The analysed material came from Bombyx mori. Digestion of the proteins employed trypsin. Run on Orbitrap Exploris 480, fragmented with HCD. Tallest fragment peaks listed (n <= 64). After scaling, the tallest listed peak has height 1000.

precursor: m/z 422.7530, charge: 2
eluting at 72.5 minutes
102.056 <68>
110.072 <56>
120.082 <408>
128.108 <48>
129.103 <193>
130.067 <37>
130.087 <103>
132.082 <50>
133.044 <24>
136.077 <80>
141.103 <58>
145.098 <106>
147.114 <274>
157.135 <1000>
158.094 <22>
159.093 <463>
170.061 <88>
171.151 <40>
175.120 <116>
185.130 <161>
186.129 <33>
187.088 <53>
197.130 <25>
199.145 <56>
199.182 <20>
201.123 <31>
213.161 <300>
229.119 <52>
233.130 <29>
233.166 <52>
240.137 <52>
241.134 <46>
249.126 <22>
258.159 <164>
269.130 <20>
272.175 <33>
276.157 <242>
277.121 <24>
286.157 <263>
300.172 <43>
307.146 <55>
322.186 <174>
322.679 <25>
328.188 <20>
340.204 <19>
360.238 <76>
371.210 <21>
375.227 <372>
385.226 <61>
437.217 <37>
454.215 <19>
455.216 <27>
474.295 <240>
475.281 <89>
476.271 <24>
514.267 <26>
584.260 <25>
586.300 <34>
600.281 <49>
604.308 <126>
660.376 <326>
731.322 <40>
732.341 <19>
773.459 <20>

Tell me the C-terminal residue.
Lysine, written K.

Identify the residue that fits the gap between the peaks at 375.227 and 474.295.
Gap of 99.068 observed, consistent with residue mass 99.068 for valine (V).

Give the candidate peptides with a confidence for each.
ALWVVEK - 0.99

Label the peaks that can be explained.
157.135 a2+; 159.093 imm(W); 375.227 y3+; 660.376 y5+; 147.114 y1+; 286.157 internal-WV; 276.157 y2+; 474.295 y4+; 129.103 y1-H2O+; 185.130 b2+; 130.087 y1-NH3+; 102.056 imm(E); 385.226 internal-WVV; 199.145 internal-VV; 229.119 internal-VE; 300.172 internal-LW; 171.151 internal-VV-CO; 272.175 internal-LW-CO; 201.123 internal-VE-CO; 514.267 internal-WVVE; 371.210 b3+; 328.188 internal-VVE; 773.459 y6+

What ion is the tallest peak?
The signal at m/z 157.135 is annotated a2+: the first 2 residues (AL), charge 1+, minus CO.

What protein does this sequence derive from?
Uncharacterized protein (A0A8R2GDA7), residues 31 to 37.